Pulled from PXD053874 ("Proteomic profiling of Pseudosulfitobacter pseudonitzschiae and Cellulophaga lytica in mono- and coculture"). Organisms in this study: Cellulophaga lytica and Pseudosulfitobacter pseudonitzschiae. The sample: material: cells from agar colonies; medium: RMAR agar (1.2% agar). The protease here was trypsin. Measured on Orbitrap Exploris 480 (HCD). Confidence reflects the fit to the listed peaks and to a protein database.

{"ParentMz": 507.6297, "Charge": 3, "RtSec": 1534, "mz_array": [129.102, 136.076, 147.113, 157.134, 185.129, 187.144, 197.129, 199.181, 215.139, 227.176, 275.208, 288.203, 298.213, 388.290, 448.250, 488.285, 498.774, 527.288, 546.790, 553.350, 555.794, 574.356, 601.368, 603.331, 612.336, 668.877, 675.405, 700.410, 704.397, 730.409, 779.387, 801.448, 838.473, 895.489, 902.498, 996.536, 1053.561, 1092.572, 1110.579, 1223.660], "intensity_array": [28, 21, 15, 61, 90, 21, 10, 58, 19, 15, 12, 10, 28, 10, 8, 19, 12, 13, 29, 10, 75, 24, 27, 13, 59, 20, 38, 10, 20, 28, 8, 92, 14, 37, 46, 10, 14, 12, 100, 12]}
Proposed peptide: IALIGGTGYTGEIKK
Confidence in the match: 0.99
PTMs: none | Elemental formula: C69H117N17O21 | Theoretical neutral mass: 1519.8610 Da | Error: +4.1 ppm | Intensity explained: 74% | Bonds covered: 13 of 14 | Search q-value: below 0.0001 | From protein: Phosphoenolpyruvate carboxykinase (ATP) (pckA, F0RDJ9) | Organism: Cellulophaga lytica
Peak assignments: 147.113 is y1, 275.208 is y2, 388.290 is y3, 574.356 is y5, 675.405 is y6, 838.473 is y7, 895.489 is y8, 448.250 is y8^2, 996.536 is y9, 498.774 is y9^2, 1053.561 is y10, 527.288 is y10^2, 1110.579 is y11, 555.794 is y11^2, 1223.660 is y12, 612.336 is y12^2, 668.877 is y13^2, 704.397 is y14^2, 185.129 is b2, 298.213 is b3, 129.102 is y1-18, 1092.572 is y11-18, 546.790 is y11-18^2, 603.331 is y12-18^2, 157.134 is a2, 199.181 is int. LI-28, 227.176 is int. LI, 136.076 is immonium Y
Probable second peptide in the scan: ITAELAEIR, charge 2, m/z 508.29; its peaks: 215.139 is b2, 288.203 is y2, 488.285 is y4, 601.368 is y5, 730.409 is y6, 801.448 is y7, 902.498 is y8